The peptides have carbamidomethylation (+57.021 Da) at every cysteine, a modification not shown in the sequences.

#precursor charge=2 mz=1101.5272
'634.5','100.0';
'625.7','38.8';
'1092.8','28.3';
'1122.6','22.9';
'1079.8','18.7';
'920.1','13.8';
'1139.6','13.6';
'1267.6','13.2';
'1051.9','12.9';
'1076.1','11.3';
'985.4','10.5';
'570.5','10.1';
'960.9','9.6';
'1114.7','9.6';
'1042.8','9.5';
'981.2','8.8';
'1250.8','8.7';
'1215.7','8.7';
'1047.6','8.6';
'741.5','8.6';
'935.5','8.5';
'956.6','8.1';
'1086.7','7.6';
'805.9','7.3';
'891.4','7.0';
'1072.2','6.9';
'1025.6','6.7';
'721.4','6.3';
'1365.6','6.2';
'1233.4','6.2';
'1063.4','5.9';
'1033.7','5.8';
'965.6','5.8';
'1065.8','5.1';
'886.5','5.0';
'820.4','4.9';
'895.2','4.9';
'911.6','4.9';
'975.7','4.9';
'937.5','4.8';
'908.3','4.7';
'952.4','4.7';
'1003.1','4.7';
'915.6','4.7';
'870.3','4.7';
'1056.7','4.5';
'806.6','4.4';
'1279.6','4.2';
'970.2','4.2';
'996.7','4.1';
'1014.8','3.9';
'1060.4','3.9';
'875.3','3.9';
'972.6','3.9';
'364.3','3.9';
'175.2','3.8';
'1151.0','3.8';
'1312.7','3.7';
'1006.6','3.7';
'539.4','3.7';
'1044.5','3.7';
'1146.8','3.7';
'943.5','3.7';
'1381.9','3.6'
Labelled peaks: y1 175.2, y9 1042.8, y10 1139.6, y10^2 570.5, y11 1267.6, y11^2 634.5, y13^2 741.5, y14^2 805.9, y16^2 920.1, b3 364.3, b6 721.4, b7 820.4, b8 935.5, b9 1063.4, y4-NH3 539.4, y9-NH3 1025.6, y10-NH3 1122.6, y11-NH3 1250.8, y11-H2O^2 625.7, y12-NH3 1365.6, p-H2O^2 1092.8
What it could be:
  SFEVEEVDQPPNSSTPQRR [0.99]
Mods: none; Formula: C92H144N28O35; Calculated monoisotopic mass: 2201.0349 Da; Explained intensity: 55%; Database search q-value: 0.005; Taxon: Pogona vitticeps; Neutral mass: 2201.040 Da; Residues the ladder does not order: S1-E3, V4-E5, P11-R18

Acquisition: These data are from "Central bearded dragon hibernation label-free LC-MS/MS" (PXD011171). The sample was prepared from Pogona vitticeps. The digest was prepared with trypsin. Mass spectrometer used: Orbitrap Fusion Lumos. MS2 resolution: low (0.5 m/z tolerance).